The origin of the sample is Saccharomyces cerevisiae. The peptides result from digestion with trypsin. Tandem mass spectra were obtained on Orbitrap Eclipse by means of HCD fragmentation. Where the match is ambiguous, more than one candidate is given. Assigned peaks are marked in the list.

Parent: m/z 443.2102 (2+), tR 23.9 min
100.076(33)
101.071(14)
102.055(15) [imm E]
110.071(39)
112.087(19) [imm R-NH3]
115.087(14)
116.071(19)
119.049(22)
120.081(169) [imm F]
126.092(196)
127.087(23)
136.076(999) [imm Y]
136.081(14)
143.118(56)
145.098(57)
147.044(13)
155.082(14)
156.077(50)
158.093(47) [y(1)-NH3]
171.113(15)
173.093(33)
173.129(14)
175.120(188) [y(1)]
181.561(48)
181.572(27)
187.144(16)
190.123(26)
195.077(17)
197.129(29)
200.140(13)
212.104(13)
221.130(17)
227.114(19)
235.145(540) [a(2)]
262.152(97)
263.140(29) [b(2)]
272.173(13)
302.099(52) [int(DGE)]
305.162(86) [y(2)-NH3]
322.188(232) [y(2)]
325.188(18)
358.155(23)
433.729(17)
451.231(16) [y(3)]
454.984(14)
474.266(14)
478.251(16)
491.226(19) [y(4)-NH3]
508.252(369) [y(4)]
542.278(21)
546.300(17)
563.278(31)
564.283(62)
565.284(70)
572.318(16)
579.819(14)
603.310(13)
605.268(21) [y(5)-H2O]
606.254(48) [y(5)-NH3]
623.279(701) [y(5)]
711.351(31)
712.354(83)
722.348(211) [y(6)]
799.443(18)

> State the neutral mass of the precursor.
884.406 Da, found by subtracting 1.00728 from the m/z and multiplying the difference by 2.

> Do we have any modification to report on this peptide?
No, there is none to report.

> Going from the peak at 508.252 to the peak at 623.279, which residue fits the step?
The spacing of 115.027 matches aspartate (D), whose residue mass is 115.027.

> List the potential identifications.
YVDGEFR - high, 99%

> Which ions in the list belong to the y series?
y1, y2, y3, y4, y5 and y6.